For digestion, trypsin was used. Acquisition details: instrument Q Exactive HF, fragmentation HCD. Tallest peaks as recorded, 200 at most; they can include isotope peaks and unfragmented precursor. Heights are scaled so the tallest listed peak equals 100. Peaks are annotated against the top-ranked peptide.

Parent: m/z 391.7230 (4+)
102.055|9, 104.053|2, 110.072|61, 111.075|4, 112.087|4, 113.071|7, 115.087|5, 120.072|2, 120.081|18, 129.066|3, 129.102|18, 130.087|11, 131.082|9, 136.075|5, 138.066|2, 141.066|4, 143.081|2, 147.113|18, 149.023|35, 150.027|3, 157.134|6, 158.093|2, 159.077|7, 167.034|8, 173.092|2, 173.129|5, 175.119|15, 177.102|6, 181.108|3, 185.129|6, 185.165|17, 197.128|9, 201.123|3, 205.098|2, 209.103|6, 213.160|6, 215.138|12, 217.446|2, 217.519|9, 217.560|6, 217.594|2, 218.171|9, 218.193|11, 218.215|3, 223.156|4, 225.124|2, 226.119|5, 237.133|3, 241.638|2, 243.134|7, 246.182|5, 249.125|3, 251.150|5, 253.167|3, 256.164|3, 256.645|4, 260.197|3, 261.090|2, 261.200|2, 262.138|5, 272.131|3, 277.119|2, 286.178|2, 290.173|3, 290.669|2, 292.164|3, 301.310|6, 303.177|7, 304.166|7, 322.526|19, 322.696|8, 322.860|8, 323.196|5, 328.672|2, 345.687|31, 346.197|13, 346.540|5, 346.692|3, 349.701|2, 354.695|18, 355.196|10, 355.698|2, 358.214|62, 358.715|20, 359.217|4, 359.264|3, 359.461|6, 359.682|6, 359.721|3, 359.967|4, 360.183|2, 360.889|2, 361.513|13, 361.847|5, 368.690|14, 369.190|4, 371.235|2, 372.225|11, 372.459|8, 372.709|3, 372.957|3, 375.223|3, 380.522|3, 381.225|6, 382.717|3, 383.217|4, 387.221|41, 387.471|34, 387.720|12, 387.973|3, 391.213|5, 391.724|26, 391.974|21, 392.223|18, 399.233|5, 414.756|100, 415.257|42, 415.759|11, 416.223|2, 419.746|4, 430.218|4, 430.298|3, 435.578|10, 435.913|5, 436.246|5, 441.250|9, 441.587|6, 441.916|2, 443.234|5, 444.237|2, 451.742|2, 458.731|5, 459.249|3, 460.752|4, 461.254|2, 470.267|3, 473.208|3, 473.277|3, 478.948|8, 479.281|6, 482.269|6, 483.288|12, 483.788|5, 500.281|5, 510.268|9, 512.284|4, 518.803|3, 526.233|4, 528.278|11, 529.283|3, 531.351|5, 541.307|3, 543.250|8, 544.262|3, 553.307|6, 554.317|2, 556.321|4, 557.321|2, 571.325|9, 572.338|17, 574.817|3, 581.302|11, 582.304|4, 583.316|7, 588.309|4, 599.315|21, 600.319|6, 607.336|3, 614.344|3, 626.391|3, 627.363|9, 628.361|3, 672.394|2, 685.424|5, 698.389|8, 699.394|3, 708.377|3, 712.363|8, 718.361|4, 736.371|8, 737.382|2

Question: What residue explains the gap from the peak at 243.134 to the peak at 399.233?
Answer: The gap amounts to 156.099; the matching residue is arginine (R) at residue mass 156.101.

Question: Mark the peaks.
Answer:
  175.119 y(1) +R
  322.696 y(5)(2+)
  358.214 y(6)(2+) +A
  414.756 y(7)(2+) +L
  483.288 y(8)(2+) +H
  322.526 y(8)(3+)
  518.803 y(9)(2+) +A
  292.164 y(10)(4+) +E
  441.250 y(11)(3+) +R
  478.948 y(12)(3+) +I
  359.461 y(12)(4+)
  243.134 b(2) +EI
  399.233 b(3) +R
  528.278 b(4) +E
  599.315 b(5) +A
  736.371 b(6) +H
  368.690 b(6)(2+)
  460.752 b(8)(2+) +LA
  158.093 y(1)-NH3
  443.234 y(3)-NH3
  556.321 y(4)-NH3
  627.363 y(5)-NH3
  698.389 y(6)-NH3
  349.701 y(6)-NH3(2+)
  574.817 y(10)-NH3(2+)
  225.124 b(2)-H2O
  381.225 b(3)-H2O
  510.268 b(4)-H2O
  581.302 b(5)-H2O
  718.361 b(6)-H2O
  359.682 b(6)-H2O(2+)
  416.223 b(7)-H2O(2+)
  451.742 b(8)-H2O(2+)
  102.055 a(1)
  215.138 a(2)
  500.281 a(4)
  708.377 a(6)
  387.221 p-H2O(4+)
  387.471 p-NH3(4+)
  391.724 p(4+)
  115.087 internal AA-CO
  143.081 internal AA
  157.134 internal LA-CO
  181.108 internal AH-CO
  185.129 internal LA
  209.103 internal AH
  223.156 internal HL-CO
  251.150 internal HL
  256.164 internal LAA
  110.072 immonium H
  112.087 immonium R-NH3
  111.075 immonium H isotope
  322.860 y(8)(3+) isotope
  323.196 y(8)(3+) 2nd isotope
  358.715 y(6)(2+) isotope
  359.217 y(6)(2+) 2nd isotope
  360.183 b(6)-H2O(2+) isotope
  369.190 b(6)(2+) isotope
  387.720 p-NH3(4+) isotope
  387.973 p-NH3(4+) 2nd isotope
  391.974 p(4+) isotope
  392.223 p(4+) 2nd isotope
  415.257 y(7)(2+) isotope
  415.759 y(7)(2+) 2nd isotope
  441.587 y(11)(3+) isotope
  444.237 y(3)-NH3 isotope
  461.254 b(8)(2+) isotope
  479.281 y(12)(3+) isotope
  483.788 y(8)(2+) isotope
  529.283 b(4) isotope
  557.321 y(4)-NH3 isotope
  582.304 b(5)-H2O isotope
  600.319 b(5) isotope
  628.361 y(5)-NH3 isotope
  699.394 y(6)-NH3 isotope

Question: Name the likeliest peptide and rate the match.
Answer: EIREAHLAALRER, probability 99%